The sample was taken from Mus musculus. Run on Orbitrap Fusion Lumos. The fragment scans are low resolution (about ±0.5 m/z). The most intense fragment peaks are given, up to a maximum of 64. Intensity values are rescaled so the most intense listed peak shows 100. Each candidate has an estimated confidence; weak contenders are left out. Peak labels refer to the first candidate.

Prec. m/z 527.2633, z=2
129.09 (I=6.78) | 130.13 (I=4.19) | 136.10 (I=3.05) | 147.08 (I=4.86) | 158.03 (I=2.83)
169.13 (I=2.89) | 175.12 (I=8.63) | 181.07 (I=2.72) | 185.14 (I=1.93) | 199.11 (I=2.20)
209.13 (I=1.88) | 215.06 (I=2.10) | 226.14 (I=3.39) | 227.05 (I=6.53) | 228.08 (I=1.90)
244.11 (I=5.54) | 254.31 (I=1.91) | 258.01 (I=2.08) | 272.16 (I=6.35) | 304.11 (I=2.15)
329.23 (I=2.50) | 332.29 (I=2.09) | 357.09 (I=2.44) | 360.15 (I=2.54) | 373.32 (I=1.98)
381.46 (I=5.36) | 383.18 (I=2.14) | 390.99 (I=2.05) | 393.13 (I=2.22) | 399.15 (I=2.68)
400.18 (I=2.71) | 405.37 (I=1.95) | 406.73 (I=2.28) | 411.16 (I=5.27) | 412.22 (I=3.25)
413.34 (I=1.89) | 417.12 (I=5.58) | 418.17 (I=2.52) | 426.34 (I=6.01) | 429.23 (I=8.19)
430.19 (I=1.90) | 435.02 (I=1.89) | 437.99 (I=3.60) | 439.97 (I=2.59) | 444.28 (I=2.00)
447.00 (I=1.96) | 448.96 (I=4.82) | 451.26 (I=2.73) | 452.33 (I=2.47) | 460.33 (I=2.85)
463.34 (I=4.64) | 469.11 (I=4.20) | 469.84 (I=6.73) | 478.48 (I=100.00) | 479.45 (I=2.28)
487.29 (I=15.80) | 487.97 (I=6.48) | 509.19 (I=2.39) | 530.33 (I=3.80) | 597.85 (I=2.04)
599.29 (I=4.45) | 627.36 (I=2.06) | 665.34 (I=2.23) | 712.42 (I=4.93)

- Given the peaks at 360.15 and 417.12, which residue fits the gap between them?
  They sit 56.97 apart, and that matches glycine (G) (residue mass 57.02).

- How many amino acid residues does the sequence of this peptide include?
  10 residues.

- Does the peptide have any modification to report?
  Yes, the peptide carries phosphorylation on S4.

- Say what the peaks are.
  175.12	y1 +R
360.15	y4 +AGG
417.12	y5 +G
530.33	y6 +L
244.11	b2 +SR
272.16	y3-NH3
599.29	y7-H3PO4
712.42	y8-H3PO4
226.14	b2-H2O
227.05	b2-NH3
426.34	b4-H3PO4
329.23	a3
478.48	precursor-H3PO4^2

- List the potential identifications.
  SRLS[Phospho]LGAGGR, 99%

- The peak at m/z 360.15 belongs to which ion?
  That peak, m/z 360.15, is y4: the last 4 residues (AGGR), charge 1+.

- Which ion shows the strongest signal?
  m/z 478.48: precursor-H3PO4^2, the whole peptide after loss of phosphoric acid.

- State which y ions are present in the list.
  y1, y4, y5 and y6.

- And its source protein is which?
  Transmembrane protein 151A (Tmem151a, Q6GQT5), residues 404 to 413.